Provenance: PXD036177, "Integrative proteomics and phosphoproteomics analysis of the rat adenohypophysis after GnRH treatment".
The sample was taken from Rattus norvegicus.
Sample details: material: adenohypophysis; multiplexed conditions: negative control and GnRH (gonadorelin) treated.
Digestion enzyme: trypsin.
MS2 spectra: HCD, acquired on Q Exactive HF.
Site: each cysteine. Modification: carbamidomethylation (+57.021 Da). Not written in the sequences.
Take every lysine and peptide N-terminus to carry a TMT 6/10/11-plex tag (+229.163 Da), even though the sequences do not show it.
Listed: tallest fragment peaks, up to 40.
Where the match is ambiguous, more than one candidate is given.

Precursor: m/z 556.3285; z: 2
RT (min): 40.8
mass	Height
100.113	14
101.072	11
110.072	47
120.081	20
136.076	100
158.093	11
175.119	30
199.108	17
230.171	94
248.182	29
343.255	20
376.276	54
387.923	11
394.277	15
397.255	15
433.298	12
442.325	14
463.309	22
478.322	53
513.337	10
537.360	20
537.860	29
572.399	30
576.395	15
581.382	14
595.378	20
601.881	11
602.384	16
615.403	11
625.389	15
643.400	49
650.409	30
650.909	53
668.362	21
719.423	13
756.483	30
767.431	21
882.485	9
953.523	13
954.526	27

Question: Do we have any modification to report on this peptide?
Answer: No modifications to list.

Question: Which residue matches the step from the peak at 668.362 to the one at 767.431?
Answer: Measured gap 99.069 versus residue mass 99.068: a match to valine (V).

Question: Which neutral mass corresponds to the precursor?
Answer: The calculation (m/z − 1.00728) × 2 returns 1110.642 Da.

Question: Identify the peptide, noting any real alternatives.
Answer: YGAFVLGR
How sure: 0.98

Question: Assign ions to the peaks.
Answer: 120.08 F immonium; 136.08 Y immonium; 158.09 y1-NH3; 175.12 y1; 230.17 cleaved tag; 668.36 b4; 719.42 y7; 767.43 b5

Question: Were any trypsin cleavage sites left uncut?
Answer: No site was missed.

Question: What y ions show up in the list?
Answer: y1 and y7.